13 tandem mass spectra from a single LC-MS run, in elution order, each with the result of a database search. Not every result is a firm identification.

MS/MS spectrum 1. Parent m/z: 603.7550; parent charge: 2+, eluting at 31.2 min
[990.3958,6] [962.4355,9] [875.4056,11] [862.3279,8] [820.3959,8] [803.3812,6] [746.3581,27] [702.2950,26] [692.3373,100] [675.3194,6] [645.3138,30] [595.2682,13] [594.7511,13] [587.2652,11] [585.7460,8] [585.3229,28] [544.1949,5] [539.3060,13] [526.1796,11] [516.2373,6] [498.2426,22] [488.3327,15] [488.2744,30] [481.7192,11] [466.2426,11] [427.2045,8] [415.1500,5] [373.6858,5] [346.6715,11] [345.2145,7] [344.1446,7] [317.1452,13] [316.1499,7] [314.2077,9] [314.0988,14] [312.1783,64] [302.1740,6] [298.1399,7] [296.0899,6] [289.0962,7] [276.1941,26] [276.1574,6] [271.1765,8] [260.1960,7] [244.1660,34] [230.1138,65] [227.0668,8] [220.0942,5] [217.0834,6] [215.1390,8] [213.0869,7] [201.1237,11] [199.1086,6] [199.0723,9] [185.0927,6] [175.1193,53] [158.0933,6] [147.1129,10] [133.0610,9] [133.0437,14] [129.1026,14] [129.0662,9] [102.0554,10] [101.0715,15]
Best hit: EN[Deamidated]SETFADHR
Certainty: 0.98
Assignments: [(175.1193, "y1"), (312.1783, "y2"), (427.2045, "y3"), (498.2426, "y4"), (645.3138, "y5"), (746.3581, "y6"), (373.6858, "y6 2+"), (875.4056, "y7"), (962.4355, "y8"), (481.7192, "y8 2+"), (158.0933, "y1-NH3"), (227.0668, "b2-H2O"), (314.0988, "b3-H2O"), (544.1949, "b5-H2O"), (102.0554, "a1"), (217.0834, "a2"), (594.7511, "precursor-H2O 2+")]

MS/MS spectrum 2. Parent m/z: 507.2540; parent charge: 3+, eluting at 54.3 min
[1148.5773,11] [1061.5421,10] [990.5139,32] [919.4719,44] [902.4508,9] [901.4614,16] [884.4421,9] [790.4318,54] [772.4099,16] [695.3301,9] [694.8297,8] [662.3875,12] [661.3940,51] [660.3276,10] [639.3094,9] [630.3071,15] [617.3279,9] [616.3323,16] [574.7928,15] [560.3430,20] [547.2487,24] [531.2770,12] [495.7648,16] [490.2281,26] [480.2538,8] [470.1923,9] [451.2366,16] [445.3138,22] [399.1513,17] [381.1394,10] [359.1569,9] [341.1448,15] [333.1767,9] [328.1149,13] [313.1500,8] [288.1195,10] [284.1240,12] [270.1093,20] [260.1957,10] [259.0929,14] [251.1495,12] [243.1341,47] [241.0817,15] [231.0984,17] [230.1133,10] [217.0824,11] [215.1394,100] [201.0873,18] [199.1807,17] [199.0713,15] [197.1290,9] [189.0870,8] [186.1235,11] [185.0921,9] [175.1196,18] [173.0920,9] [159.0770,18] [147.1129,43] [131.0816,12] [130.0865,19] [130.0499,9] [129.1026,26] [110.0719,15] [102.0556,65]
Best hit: LEESAAEETDK[Carbamidomethyl]LK
Certainty: 0.90
Assignments: [(147.1129, "y1"), (260.1957, "y2"), (445.3138, "y3"), (560.3430, "y4"), (661.3940, "y5"), (790.4318, "y6"), (919.4719, "y7"), (990.5139, "y8"), (495.7648, "y8 2+"), (1061.5421, "y9"), (531.2770, "y9 2+"), (1148.5773, "y10"), (574.7928, "y10 2+"), (639.3094, "y11 2+"), (243.1341, "b2"), (129.1026, "y1-H2O"), (130.0865, "y1-NH3"), (772.4099, "y6-H2O"), (901.4614, "y7-H2O"), (902.4508, "y7-NH3"), (451.2366, "y7-H2O 2+"), (630.3071, "y11-H2O 2+"), (694.8297, "y12-H2O 2+"), (695.3301, "y12-NH3 2+"), (215.1394, "a2"), (131.0816, "int. SA-CO"), (159.0770, "int. SA"), (173.0920, "int. AE-CO"), (189.0870, "int. ES-CO"), (199.0713, "int. ES-H2O"), (201.0873, "int. AE"), (217.0824, "int. ES"), (230.1133, "int. SAA"), (231.0984, "int. ET"), (241.0817, "int. EE-H2O"), (259.0929, "int. EE"), (270.1093, "int. ESA-H2O"), (288.1195, "int. ESA"), (359.1569, "int. ESAA"), (102.0556, "immonium E")]

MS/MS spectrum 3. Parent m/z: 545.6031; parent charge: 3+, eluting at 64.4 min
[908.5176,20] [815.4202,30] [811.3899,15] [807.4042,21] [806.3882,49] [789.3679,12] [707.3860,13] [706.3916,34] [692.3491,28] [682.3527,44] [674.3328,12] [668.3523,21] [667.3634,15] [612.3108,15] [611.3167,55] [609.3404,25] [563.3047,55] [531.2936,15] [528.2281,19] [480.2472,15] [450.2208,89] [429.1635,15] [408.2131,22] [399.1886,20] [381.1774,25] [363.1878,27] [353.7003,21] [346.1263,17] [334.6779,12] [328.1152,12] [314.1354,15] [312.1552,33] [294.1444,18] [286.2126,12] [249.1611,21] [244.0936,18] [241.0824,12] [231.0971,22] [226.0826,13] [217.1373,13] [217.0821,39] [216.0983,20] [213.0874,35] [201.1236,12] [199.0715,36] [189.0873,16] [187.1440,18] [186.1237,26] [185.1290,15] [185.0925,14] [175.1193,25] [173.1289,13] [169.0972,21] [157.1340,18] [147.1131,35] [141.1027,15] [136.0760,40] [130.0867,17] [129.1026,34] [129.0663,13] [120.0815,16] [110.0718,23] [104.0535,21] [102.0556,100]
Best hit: ESLK[Carbamidomethyl]NAENELSSEK
Certainty: 0.70
Competing matches: none of these, 0.30
Assignments: [(147.1131, "y1"), (363.1878, "y3"), (450.2208, "y4"), (563.3047, "y5"), (692.3491, "y6"), (806.3882, "y7"), (217.0821, "b2"), (129.1026, "y1-H2O"), (130.0867, "y1-NH3"), (674.3328, "y6-H2O"), (789.3679, "y7-NH3"), (199.0715, "b2-H2O"), (312.1552, "b3-H2O"), (611.3167, "b5-H2O"), (682.3527, "b6-H2O"), (811.3899, "b7-H2O"), (102.0556, "a1"), (189.0873, "a2"), (173.1289, "int. SL-CO"), (201.1236, "int. SL"), (216.0983, "int. EN-CO"), (226.0826, "int. EN-H2O"), (244.0936, "int. EN")]

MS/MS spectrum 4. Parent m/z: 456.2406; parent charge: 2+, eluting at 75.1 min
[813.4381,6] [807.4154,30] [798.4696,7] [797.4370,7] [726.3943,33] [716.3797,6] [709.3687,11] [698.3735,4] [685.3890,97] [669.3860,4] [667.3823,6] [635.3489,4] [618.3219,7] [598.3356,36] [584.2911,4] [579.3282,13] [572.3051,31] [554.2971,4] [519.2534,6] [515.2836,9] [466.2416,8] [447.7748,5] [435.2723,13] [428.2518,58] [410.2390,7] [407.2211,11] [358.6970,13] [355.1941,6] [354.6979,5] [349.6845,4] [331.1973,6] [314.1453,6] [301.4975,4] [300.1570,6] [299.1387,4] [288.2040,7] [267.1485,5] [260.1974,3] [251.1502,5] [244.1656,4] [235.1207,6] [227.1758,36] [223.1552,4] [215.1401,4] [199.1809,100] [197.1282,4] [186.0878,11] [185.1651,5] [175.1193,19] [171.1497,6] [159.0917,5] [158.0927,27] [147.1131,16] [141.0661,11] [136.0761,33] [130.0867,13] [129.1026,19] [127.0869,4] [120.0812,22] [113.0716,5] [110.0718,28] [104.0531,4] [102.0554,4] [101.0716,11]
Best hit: NAQYFLR
Certainty: 0.99
Assignments: [(175.1193, "y1"), (288.2040, "y2"), (435.2723, "y3"), (598.3356, "y4"), (726.3943, "y5"), (797.4370, "y6"), (186.0878, "b2"), (314.1453, "b3"), (709.3687, "y5-NH3"), (158.0927, "a2"), (101.0716, "immonium Q"), (120.0812, "immonium F"), (136.0761, "immonium Y")]

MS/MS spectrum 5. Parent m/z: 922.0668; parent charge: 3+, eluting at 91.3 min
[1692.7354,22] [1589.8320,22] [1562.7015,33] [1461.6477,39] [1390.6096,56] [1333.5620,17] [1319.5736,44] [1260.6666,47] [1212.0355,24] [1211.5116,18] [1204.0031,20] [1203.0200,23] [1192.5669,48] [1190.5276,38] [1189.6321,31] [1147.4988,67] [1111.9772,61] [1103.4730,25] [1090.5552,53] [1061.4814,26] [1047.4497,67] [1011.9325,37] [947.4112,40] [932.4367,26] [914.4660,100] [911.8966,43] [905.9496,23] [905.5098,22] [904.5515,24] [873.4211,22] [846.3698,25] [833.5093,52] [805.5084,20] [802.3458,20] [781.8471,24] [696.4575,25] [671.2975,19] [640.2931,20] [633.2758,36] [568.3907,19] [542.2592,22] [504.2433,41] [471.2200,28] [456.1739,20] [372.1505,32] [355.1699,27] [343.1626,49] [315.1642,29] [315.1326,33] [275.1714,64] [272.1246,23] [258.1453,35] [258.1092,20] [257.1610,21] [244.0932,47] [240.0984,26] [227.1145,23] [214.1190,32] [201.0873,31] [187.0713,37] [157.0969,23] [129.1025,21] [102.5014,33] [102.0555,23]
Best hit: VGGEQAEAEAMETAAEEENK[Carbamidomethyl]EGGDQK
Certainty: 0.70
Competing matches: none of these, 0.30
Assignments: [(275.1714, "y2"), (504.2433, "y5"), (633.2758, "y6"), (932.4367, "y8"), (1061.4814, "y9"), (1190.5276, "y10"), (1319.5736, "y11"), (1390.6096, "y12"), (1461.6477, "y13"), (1562.7015, "y14"), (781.8471, "y14 2+"), (846.3698, "y15 2+"), (911.8966, "y16 2+"), (947.4112, "y17 2+"), (1011.9325, "y18 2+"), (1047.4497, "y19 2+"), (1111.9772, "y20 2+"), (1147.4988, "y21 2+"), (1211.5116, "y22 2+"), (157.0969, "b2"), (214.1190, "b3"), (343.1626, "b4"), (471.2200, "b5"), (542.2592, "b6"), (671.2975, "b7"), (257.1610, "y2-H2O"), (258.1453, "y2-NH3"), (1103.4730, "y20-NH3 2+"), (1203.0200, "y22-NH3 2+"), (129.1025, "a2"), (315.1642, "a4"), (187.0713, "int. GE"), (201.0873, "int. AE"), (240.0984, "int. EQ-H2O"), (244.0932, "int. EN"), (258.1092, "int. EQ"), (272.1246, "int. AEA"), (315.1326, "int. GEQ"), (372.1505, "int. GGEQ"), (102.0555, "immonium E")]

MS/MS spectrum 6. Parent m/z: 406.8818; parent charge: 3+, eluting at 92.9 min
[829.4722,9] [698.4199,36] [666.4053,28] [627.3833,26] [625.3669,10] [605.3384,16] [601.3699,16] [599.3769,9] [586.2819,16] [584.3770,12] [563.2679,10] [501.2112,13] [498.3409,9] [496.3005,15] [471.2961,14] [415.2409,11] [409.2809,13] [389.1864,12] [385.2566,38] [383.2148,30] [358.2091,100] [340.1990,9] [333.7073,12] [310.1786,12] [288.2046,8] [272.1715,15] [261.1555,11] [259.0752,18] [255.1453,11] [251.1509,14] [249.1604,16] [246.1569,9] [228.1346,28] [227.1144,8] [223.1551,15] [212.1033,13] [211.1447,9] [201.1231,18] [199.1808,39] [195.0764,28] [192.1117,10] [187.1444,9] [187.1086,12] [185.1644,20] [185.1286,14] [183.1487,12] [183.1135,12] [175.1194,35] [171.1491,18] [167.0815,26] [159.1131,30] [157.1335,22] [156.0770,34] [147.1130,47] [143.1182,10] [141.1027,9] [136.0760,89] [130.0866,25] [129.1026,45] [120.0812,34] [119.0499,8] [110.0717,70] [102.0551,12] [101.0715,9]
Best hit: EM[Oxidation]LYGLIHAR
Certainty: 0.99
Assignments: [(175.1194, "y1"), (246.1569, "y2"), (383.2148, "y3"), (192.1117, "y3 2+"), (496.3005, "y4"), (666.4053, "y6"), (333.7073, "y6 2+"), (829.4722, "y7"), (415.2409, "y7 2+"), (259.0752, "b2-H2O"), (102.0551, "a1"), (110.0717, "immonium H"), (136.0760, "immonium Y")]

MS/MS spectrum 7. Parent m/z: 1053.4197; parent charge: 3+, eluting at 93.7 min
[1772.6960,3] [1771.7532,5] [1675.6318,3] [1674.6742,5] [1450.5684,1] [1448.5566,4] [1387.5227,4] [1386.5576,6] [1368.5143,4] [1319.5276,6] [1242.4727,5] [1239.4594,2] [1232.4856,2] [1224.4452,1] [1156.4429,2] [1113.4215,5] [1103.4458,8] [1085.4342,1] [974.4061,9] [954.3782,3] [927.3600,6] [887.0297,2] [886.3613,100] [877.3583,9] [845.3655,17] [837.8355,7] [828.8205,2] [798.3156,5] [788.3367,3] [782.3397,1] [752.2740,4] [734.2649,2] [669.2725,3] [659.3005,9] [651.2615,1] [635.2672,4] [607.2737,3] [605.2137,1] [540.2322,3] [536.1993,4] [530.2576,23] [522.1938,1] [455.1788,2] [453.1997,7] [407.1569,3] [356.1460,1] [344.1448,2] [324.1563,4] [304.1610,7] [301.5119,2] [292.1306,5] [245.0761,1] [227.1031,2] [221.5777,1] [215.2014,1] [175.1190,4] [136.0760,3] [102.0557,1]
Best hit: YQDEVFGDSDTEPPEESEEEGEEPEER at M+1
Certainty: 0.99
Assignments: [(175.1190, "y1"), (304.1610, "y2"), (530.2576, "y4"), (659.3005, "y5"), (788.3367, "y6"), (845.3655, "y7"), (974.4061, "y8"), (1103.4458, "y9"), (1232.4856, "y10"), (1319.5276, "y11"), (1448.5566, "y12"), (1674.6742, "y14"), (837.8355, "y14 2+"), (886.3613, "y15 2+"), (292.1306, "b2"), (407.1569, "b3"), (536.1993, "b4"), (635.2672, "b5"), (782.3397, "b6"), (954.3782, "b8"), (1156.4429, "b10"), (1085.4342, "y9-H2O"), (651.2615, "y11-H2O 2+"), (828.8205, "y14-H2O 2+"), (877.3583, "y15-H2O 2+"), (1368.5143, "b12-H2O"), (607.2737, "a5"), (227.1031, "int. EP"), (245.0761, "int. DE"), (324.1563, "int. EPP"), (344.1448, "int. DEV"), (356.1460, "int. PEE"), (453.1997, "int. EPPE"), (540.2322, "int. PPEES"), (669.2725, "int. PPEESE"), (102.0557, "immonium E"), (136.0760, "immonium Y")]

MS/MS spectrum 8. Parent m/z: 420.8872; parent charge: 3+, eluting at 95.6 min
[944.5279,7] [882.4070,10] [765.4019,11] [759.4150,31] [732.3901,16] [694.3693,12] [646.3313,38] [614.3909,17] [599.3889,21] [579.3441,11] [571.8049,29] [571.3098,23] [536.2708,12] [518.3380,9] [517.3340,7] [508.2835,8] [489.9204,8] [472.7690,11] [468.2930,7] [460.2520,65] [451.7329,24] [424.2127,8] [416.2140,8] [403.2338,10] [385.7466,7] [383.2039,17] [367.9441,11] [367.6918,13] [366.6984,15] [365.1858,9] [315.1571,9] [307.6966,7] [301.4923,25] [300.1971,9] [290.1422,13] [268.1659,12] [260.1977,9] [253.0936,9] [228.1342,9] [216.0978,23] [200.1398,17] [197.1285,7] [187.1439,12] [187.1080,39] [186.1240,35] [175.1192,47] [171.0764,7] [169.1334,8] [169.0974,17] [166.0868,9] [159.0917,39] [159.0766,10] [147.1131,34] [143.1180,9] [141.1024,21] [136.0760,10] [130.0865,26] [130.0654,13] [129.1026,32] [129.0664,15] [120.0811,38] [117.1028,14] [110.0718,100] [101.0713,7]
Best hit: TGGVVDPVHSHR
Certainty: 0.70
Competing matches: none of these, 0.30
Assignments: [(175.1192, "y1"), (536.2708, "y4"), (732.3901, "y6"), (366.6984, "y6 2+"), (424.2127, "y7 2+"), (159.0766, "b2"), (216.0978, "b3"), (110.0718, "immonium H")]

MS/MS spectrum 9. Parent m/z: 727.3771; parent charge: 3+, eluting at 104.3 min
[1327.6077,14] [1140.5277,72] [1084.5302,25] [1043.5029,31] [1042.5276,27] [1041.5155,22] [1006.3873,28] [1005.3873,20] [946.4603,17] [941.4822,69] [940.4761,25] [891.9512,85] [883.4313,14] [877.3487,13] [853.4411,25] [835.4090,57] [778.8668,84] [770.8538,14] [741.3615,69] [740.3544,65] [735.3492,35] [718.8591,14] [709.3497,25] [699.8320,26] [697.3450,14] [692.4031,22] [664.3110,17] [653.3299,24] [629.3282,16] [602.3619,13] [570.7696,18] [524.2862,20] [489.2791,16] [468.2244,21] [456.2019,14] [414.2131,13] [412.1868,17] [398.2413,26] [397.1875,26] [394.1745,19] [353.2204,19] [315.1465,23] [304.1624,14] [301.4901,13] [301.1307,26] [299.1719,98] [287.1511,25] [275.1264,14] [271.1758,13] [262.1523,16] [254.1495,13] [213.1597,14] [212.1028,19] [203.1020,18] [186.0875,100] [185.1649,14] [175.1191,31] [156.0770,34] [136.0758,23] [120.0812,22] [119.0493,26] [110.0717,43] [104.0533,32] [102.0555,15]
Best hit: ANLVLLSAANEGQC[Carbamidomethyl]HLK[Carbamidomethyl]ER
Certainty: 0.90
Assignments: [(175.1191, "y1"), (304.1624, "y2"), (489.2791, "y3"), (602.3619, "y4"), (1084.5302, "y8"), (1327.6077, "y10"), (664.3110, "y10 2+"), (699.8320, "y11 2+"), (735.3492, "y12 2+"), (778.8668, "y13 2+"), (835.4090, "y14 2+"), (891.9512, "y15 2+"), (941.4822, "y16 2+"), (186.0875, "b2"), (299.1719, "b3"), (398.2413, "b4"), (883.4313, "y15-NH3 2+"), (271.1758, "a3"), (185.1649, "int. LV-CO"), (213.1597, "int. LV"), (102.0555, "immonium E"), (110.0717, "immonium H")]

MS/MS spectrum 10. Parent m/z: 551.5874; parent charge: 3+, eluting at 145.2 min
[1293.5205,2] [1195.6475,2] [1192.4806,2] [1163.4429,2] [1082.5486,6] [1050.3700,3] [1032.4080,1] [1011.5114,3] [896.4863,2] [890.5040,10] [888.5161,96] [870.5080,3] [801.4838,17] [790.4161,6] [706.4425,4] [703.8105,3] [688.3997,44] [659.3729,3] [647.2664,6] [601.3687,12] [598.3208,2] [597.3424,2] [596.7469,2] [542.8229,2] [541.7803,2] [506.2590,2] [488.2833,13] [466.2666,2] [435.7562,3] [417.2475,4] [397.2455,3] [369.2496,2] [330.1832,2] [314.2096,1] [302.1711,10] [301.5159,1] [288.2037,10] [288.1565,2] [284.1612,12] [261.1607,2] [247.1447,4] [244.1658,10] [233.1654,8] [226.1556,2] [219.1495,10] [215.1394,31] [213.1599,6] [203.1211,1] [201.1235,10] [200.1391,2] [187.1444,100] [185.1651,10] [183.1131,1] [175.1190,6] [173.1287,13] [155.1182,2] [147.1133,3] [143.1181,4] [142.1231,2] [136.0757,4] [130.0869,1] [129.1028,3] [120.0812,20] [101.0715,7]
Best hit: VFITDDFH[Carbamidomethyl]DMMPK
Certainty: 0.25
Competing matches: none of these, 0.75
Assignments: [(147.1133, "y1"), (244.1658, "y2"), (1192.4806, "y9"), (596.7469, "y9 2+"), (1293.5205, "y10"), (647.2664, "y10 2+"), (703.8105, "y11 2+"), (247.1447, "b2"), (129.1028, "y1-H2O"), (130.0869, "y1-NH3"), (226.1556, "y2-H2O"), (219.1495, "a2"), (120.0812, "immonium F")]

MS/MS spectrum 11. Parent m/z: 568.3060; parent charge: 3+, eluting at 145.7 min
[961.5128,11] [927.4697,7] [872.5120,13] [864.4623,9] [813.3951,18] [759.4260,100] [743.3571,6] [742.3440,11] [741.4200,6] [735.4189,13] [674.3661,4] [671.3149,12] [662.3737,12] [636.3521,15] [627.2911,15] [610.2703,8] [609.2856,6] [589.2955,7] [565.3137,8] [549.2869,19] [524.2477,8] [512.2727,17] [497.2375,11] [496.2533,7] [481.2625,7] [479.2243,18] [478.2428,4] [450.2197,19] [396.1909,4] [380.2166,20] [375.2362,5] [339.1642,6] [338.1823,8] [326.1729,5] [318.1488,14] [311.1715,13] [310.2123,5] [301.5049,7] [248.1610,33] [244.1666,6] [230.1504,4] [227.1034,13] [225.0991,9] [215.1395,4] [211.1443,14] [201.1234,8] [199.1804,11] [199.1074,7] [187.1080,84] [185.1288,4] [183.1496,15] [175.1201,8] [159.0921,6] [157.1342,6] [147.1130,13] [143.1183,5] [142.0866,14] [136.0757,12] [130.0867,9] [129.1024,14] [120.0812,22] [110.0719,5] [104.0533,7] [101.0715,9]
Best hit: QGGLGTMK[Carboxymethyl]IPLVSDTK
Certainty: 0.75
Competing matches: none of these, 0.25
Assignments: [(147.1130, "y1"), (248.1610, "y2"), (450.2197, "y4"), (549.2869, "y5"), (662.3737, "y6"), (759.4260, "y7"), (380.2166, "y7 2+"), (872.5120, "y8"), (674.3661, "y12 2+"), (129.1024, "y1-H2O"), (130.0867, "y1-NH3"), (230.1504, "y2-H2O"), (741.4200, "y7-H2O"), (225.0991, "b3-H2O"), (338.1823, "b4-H2O"), (339.1642, "b4-NH3"), (396.1909, "b5-NH3"), (496.2533, "b6-H2O"), (497.2375, "b6-NH3"), (627.2911, "b7-H2O"), (813.3951, "b8-H2O"), (927.4697, "b9-NH3"), (512.2727, "b10-H2O 2+"), (101.0715, "a1"), (183.1496, "int. IP-CO"), (187.1080, "int. VS"), (211.1443, "int. IP"), (310.2123, "int. PLV"), (318.1488, "int. MK[Carboxymethyl]"), (104.0533, "immonium M")]

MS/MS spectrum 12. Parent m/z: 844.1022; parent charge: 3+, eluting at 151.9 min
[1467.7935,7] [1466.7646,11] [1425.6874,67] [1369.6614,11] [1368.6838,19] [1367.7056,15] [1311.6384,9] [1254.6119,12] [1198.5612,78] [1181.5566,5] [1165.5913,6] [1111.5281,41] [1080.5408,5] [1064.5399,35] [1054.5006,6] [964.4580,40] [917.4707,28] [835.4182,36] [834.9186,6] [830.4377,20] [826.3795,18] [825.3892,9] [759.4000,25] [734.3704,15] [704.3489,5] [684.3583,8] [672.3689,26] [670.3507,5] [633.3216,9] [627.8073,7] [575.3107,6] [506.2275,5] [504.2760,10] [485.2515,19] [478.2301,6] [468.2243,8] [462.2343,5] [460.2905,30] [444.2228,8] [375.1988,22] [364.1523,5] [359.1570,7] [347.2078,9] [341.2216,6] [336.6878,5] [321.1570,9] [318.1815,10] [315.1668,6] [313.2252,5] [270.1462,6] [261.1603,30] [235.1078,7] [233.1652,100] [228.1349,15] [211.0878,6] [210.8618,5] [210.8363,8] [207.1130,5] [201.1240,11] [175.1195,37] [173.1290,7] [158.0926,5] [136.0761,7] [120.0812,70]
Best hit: VTSVVFH[Carbamidomethyl]PSQDLVFSASPDATIR
Certainty: 0.70
Competing matches: VTSVVFHPSQD[Carbamidomethyl]LVFSASPDATIR, 0.05; none of these, 0.25
Assignments, assuming the first: [(175.1195, "y1"), (460.2905, "y4"), (575.3107, "y5"), (672.3689, "y6"), (336.6878, "y6 2+"), (759.4000, "y7"), (830.4377, "y8"), (917.4707, "y9"), (1064.5399, "y10"), (1165.5913, "y21 2+"), (201.1240, "b2"), (1254.6119, "b11"), (627.8073, "b11 2+"), (1367.7056, "b12"), (684.3583, "b12 2+"), (1466.7646, "b13"), (158.0926, "y1-NH3"), (270.1462, "b3-H2O"), (173.1290, "a2"), (120.0812, "immonium F")]

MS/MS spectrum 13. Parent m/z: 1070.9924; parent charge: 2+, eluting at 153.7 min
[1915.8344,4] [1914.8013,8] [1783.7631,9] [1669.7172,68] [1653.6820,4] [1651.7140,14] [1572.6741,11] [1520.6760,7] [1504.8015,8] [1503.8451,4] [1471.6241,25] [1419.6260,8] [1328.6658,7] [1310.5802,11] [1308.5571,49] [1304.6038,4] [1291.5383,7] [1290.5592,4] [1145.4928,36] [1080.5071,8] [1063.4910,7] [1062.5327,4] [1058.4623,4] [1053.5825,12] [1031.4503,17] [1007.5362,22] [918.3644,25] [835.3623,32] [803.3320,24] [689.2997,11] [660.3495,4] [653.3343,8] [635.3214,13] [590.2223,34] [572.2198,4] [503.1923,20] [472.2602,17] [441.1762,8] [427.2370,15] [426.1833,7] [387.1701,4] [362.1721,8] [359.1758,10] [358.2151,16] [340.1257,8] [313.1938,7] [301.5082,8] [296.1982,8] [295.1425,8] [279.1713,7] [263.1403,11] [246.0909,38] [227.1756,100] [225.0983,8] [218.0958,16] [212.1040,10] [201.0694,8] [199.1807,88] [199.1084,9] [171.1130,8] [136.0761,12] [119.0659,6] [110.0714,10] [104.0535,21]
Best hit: LIMNPTYYNLDNVSHDTM
Certainty: 0.99
Assignments: [(503.1923, "y4"), (590.2223, "y5"), (689.2997, "y6"), (803.3320, "y7"), (918.3644, "y8"), (1031.4503, "y9"), (1145.4928, "y10"), (1308.5571, "y11"), (1471.6241, "y12"), (1572.6741, "y13"), (1669.7172, "y14"), (835.3623, "y14 2+"), (1783.7631, "y15"), (1914.8013, "y16"), (227.1756, "b2"), (358.2151, "b3"), (472.2602, "b4"), (572.2198, "y5-H2O"), (1291.5383, "y11-NH3"), (1651.7140, "y14-H2O"), (653.3343, "b6-NH3"), (199.1807, "a2"), (171.1130, "int. PT-CO"), (199.1084, "int. PT"), (212.1040, "int. NP"), (218.0958, "int. MN-CO"), (225.0983, "int. SH"), (246.0909, "int. MN"), (340.1257, "int. SHD"), (359.1758, "int. IMN"), (362.1721, "int. PTY"), (441.1762, "int. YYN"), (104.0535, "immonium M"), (110.0714, "immonium H"), (136.0761, "immonium Y")]

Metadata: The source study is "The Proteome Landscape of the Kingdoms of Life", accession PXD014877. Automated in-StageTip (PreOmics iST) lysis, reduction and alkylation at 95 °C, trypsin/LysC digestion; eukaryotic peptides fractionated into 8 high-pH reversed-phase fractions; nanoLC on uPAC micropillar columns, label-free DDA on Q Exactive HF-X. Sample details: organism: Gallus gallus; fraction: high-pH fraction 7. Peptides were produced with trypsin as the protease. The peptide ions were fragmented by HCD.